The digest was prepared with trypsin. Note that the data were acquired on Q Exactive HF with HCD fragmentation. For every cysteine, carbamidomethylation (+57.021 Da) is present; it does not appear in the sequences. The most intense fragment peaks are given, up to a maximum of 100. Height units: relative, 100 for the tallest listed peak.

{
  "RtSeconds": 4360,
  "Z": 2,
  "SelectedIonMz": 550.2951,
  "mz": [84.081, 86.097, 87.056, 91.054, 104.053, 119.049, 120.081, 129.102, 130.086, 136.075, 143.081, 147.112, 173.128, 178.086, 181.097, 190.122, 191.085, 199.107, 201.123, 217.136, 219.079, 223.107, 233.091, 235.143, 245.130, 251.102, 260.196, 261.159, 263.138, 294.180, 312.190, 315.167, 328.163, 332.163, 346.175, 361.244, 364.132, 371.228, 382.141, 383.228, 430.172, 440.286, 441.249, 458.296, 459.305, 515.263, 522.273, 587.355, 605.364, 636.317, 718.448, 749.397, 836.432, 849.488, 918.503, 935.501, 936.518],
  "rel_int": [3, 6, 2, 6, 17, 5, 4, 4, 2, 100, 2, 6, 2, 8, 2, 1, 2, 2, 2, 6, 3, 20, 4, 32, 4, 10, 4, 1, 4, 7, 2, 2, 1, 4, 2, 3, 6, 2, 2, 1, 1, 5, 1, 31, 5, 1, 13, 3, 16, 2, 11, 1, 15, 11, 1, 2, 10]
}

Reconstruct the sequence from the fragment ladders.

Charge 2+ and m/z 550.2951 put the neutral mass of the precursor at 1098.576 Da.

Stepping through the y ions from the C-terminus, beginning from water plus a proton (19.018):
y1 147.112: +128.094 = K
y2 260.196: +113.084 = L/I
y3 361.244: +101.048 = T
y4 458.296: +97.052 = P
y5 605.364: +147.068 = F
y6 718.448: +113.084 = L/I
y7 849.488: +131.040 = M
y8 936.518: +87.030 = S
Subtract the last y ion from the whole peptide (MH+): 163.06 = Y

Start at 1.007 (a proton) and follow the b series from the N-terminus:
b2 251.102: +250.095 = a gap, perhaps S + Y
b3 382.141: +131.039 = M

The matching peptide is YSMLFPTLK; 1098.578 Da is its calculated mass. Telling L from I takes more than these masses.

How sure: 99%
Identified fragments: 84.08 -> imm(K-NH3); 86.10 -> imm(L/I); 104.05 -> imm(M); 120.08 -> imm(F); 129.10 -> y1-H2O; 130.09 -> y1-NH3; 136.08 -> imm(Y); 147.11 -> y1; 181.10 -> PT-H2O internal; 191.09 -> SM-CO internal; 199.11 -> PT internal; 217.14 -> ML-CO internal; 219.08 -> SM internal; 223.11 -> a2; 233.09 -> b2-H2O; 245.13 -> ML internal; 251.10 -> b2; 260.20 -> y2; 261.16 -> LF internal; 294.18 -> y5-H2O^2+; 312.19 -> PTL internal; 328.16 -> FPT-H2O internal; 332.16 -> SML internal; 346.18 -> FPT internal; 361.24 -> y3; 364.13 -> b3-H2O; 382.14 -> b3; 440.29 -> y4-H2O; 458.30 -> y4; 587.36 -> y5-H2O; 605.36 -> y5; 718.45 -> y6; 849.49 -> y7; 918.50 -> y8-H2O; 936.52 -> y8